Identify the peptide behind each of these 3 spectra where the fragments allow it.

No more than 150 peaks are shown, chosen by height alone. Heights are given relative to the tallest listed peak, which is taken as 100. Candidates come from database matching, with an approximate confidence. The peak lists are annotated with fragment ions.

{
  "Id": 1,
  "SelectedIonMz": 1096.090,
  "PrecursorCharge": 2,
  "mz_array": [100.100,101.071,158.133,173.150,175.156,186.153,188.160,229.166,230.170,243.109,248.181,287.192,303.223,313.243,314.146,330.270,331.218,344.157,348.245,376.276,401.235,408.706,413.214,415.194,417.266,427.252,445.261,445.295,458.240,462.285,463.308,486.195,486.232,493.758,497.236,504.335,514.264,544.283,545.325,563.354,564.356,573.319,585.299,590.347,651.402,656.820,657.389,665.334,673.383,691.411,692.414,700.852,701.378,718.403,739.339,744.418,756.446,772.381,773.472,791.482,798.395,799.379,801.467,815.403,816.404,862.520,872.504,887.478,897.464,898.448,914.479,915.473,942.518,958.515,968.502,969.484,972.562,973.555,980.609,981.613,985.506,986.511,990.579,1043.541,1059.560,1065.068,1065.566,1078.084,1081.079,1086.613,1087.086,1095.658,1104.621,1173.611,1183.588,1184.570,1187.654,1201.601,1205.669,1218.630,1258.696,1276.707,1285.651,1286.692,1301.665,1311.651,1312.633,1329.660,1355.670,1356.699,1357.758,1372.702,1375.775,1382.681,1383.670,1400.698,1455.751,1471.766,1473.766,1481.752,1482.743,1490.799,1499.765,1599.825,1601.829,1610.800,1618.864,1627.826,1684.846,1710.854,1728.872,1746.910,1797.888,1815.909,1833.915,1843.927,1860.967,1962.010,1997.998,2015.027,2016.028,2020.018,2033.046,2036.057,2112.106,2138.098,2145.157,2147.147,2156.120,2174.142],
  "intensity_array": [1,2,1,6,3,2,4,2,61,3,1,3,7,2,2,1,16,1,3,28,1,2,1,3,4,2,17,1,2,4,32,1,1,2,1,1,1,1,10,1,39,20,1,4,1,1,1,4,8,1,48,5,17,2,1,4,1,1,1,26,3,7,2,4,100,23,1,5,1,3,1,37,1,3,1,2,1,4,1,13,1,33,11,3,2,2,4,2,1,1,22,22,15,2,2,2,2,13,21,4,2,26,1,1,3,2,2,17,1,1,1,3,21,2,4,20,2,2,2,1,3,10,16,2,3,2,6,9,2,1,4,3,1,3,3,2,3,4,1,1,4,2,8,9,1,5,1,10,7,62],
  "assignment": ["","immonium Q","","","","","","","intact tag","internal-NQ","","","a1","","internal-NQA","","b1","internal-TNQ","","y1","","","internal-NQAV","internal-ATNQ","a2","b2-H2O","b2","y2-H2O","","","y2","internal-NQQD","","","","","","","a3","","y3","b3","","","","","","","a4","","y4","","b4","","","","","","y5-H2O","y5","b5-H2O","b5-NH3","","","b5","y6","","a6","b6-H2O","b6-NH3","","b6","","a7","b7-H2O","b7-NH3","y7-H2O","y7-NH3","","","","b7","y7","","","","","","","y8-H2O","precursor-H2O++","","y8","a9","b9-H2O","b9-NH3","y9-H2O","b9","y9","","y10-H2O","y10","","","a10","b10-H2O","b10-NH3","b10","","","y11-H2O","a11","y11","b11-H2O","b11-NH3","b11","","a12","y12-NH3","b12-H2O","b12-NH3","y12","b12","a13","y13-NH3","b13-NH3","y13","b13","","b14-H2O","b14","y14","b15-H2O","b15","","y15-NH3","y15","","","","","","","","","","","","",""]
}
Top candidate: (tmt)-TNQQDVATNQAVQTSK(tmt) (99%)
Explained intensity: 76% | Bonds covered: 15 of 15

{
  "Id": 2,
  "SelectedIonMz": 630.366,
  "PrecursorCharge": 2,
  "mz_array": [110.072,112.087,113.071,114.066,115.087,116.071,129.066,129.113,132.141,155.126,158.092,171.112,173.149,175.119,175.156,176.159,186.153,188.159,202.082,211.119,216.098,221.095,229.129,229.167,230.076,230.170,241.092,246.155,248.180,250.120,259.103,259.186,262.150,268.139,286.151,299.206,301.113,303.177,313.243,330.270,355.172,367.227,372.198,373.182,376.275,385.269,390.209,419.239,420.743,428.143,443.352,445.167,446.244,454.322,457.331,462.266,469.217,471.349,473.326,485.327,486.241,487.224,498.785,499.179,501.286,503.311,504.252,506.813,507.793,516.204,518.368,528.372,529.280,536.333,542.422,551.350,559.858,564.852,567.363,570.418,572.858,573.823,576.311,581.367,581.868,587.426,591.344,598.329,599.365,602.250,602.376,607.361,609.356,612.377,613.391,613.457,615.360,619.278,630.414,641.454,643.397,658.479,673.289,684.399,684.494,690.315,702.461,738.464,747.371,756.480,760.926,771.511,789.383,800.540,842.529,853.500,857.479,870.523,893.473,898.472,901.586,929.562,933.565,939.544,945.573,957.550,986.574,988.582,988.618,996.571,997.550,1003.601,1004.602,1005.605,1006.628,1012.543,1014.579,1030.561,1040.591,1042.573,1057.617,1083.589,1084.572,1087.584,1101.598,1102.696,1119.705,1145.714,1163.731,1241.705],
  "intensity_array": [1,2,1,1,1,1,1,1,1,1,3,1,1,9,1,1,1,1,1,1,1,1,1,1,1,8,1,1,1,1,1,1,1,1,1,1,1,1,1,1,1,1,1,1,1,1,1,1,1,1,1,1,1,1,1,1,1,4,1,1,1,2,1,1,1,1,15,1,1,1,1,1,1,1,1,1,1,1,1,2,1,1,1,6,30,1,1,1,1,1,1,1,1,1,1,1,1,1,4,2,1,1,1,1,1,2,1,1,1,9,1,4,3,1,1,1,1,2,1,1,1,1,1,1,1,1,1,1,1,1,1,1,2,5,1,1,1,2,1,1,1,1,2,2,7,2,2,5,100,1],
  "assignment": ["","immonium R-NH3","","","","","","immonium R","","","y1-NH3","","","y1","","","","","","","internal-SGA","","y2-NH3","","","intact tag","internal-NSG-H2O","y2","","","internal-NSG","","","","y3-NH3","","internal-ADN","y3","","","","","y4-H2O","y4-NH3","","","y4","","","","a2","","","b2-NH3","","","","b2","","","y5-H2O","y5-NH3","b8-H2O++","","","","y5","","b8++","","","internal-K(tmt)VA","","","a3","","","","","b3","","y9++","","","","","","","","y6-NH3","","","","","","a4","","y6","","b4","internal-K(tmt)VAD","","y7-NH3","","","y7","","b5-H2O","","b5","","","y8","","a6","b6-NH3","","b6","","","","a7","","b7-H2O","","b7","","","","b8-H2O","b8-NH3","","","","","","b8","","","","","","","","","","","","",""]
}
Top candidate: LK(tmt)VADNSGAR (99%)
Explained intensity: 27% | Bonds covered: 9 of 9

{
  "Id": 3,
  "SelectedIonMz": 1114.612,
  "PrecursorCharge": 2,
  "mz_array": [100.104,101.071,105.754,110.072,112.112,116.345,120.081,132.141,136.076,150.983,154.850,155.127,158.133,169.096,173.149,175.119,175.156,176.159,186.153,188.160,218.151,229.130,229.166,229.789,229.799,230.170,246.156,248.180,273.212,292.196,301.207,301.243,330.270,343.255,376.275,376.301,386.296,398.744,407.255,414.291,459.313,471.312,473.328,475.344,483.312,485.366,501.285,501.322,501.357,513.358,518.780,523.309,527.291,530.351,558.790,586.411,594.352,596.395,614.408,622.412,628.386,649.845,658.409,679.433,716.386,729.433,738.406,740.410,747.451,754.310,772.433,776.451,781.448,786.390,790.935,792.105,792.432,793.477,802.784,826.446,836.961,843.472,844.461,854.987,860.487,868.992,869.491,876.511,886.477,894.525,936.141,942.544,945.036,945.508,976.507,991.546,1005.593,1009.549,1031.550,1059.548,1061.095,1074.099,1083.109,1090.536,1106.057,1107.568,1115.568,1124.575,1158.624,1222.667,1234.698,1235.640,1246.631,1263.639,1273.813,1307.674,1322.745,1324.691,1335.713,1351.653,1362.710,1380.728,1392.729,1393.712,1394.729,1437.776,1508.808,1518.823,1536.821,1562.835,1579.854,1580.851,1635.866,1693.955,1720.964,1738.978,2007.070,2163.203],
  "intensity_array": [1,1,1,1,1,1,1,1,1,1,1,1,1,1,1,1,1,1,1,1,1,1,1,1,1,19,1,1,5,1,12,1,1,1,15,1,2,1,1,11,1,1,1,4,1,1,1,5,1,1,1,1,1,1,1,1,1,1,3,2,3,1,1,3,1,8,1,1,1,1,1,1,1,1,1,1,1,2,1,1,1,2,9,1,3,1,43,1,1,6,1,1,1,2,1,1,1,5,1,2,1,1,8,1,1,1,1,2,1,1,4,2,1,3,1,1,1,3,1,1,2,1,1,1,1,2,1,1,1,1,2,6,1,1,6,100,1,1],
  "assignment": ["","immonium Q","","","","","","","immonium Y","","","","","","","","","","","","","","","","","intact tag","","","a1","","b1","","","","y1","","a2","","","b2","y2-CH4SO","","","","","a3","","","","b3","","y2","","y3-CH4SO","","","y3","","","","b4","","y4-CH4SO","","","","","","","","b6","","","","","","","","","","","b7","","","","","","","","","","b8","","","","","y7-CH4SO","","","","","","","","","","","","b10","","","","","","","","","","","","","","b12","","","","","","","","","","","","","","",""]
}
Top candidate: (tmt)-ALVDSGAVTDAYIQAM(ox)K(tmt) selected as M+1 (50%); (tmt)-IASDLERIGDNAASIANIR (15%); anything else (35%)

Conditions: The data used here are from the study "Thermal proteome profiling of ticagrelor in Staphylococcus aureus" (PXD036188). The biological material was derived from Staphylococcus aureus. The digestion used trypsin. The peptides were measured on Q Exactive.